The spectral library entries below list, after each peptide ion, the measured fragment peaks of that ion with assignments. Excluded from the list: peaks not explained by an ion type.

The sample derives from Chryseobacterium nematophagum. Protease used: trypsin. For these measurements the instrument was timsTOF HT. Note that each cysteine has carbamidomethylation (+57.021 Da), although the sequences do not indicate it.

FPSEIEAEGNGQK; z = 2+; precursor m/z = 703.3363
314.134 2 int PSE
427.219 2 int PSEI
443.194 1 b4-H2O
461.204 4 b4
503.259 4 y5
546.293 3 a5
556.262 1 int PSEIE
574.289 3 b5
620.795 2 y12-H2O(2+)
627.300 1 int PSEIEA
632.302 3 y6
774.369 1 b7
814.365 2 y8-H2O
832.381 15 y8
903.412 2 b8
945.466 9 y9
1074.508 4 y10
1143.526 1 y11-H2O
1161.541 12 y11
1240.581 3 y12-H2O
1258.589 1 y12
1405.666 100 parent
Posterior probability: 0.99

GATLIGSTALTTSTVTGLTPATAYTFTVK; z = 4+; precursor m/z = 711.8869
325.189 14 b4-H2O
343.203 10 b4
456.277 13 b5
494.297 13 y4
513.305 7 b6
591.314 12 y11-H2O(2+)
595.350 22 y5
701.380 11 b8
758.410 34 y6
772.417 6 b9
829.451 21 y7
867.492 7 b10-H2O
885.513 9 b10
930.490 22 y8
968.534 6 b11-H2O
1001.532 17 y9
1080.567 26 y10-H2O
1098.581 100 y10
1199.637 10 y11
Posterior probability: 0.99

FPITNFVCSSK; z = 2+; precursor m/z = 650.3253
363.169 3 int TNF
459.262 5 b4
481.207 16 y4
555.299 3 b5-H2O
567.783 9 y10-H2O(2+)
573.304 7 b5
580.273 8 y5
641.319 7 parent-H2O(2+)
727.343 15 y6
841.392 19 y7
924.428 3 y8-H2O
925.419 3 y8-NH3
942.435 65 y8
1055.523 27 y9
1152.576 87 y10
1299.641 100 parent
Posterior probability: 0.99